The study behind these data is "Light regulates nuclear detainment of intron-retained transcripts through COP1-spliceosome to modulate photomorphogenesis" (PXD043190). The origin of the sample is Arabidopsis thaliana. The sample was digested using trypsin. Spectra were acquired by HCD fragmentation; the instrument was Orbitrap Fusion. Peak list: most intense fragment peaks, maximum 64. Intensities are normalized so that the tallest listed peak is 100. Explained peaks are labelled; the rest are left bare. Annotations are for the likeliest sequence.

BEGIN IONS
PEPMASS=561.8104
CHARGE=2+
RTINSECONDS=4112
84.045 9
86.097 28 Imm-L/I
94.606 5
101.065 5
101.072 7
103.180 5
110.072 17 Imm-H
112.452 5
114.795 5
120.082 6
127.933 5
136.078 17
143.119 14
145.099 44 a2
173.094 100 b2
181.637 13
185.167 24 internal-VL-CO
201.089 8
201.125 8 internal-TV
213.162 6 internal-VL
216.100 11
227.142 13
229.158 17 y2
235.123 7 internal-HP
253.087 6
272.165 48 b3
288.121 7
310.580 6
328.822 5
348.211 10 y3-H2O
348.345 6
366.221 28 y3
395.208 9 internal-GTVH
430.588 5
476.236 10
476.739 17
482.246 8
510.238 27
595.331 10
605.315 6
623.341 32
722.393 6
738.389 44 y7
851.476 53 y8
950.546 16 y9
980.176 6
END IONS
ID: TAVLDGTVHPL (firm)
Elemental formula: C50H83N13O16; Share of listed intensity explained: 62%; Bonds covered: 5 of 10; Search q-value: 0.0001